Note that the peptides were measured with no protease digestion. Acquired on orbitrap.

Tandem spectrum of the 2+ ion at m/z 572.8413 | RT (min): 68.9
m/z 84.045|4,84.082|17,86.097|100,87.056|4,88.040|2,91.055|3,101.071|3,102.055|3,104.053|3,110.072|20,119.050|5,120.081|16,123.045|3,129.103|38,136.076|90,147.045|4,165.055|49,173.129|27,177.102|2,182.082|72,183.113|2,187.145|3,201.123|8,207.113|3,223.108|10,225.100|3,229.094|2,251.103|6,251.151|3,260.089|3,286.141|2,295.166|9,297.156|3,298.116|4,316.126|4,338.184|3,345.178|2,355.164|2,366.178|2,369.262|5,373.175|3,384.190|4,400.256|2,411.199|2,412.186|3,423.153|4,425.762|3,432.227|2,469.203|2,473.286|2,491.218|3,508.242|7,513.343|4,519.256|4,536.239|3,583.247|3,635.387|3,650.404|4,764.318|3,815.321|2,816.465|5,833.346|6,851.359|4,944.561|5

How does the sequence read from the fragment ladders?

Precursor m/z 572.8413, charge 2+, neutral mass 1143.668 Da.

y series, read from the C-terminus, beginning at water plus a proton (19.018):
y1 182.082: +163.064 = Y
y2 295.166: +113.084 = L/I
y3 432.227: +137.061 = H
y4 519.256: +87.029 = S
y? 816.465: +297.209 = a gap that this step does not resolve
y? 944.561: +128.096 = K
Taking the last y ion from MH+ leaves 200.11 = a gap that could be L/I + S, or T + V

b series, reading in from the N-terminus, initial value a proton (1.007):
b2 201.123: +200.116 = a gap that could be L/I + S, or T + V
b4 400.256: +199.133 = a gap that could be A + K
b5 513.343: +113.087 = L/I

Across the two ladders, b 400.256 to the complement of y 816.465: 71.04 = A
Across the two ladders, b 513.343 to the complement of y 519.256: 113.08 = L/I

These singly charged ions give only part of the sequence: <gap 200.116>KALLSHLY. Leu and Ile weigh the same, so both are written L.

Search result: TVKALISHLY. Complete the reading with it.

200.116 = TV (calculated 200.116)
Total: 1143.665 Da calculated, 1143.668 Da from the precursor.

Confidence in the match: secure, 99%
Labelled peaks:
imm(L/I) 86.097
imm(Y) 136.076
y1 182.082
a2 173.129
imm(H) 110.072
imm(K-NH3) 84.082
y2 295.166
b2 201.123
y7 816.465
y8 944.561
y4 519.256
b5 513.343
int ISH 338.184
int SH 225.100
int HL 251.151
b8++ 425.762
b2-H2O 183.113
y3 432.227
b4 400.256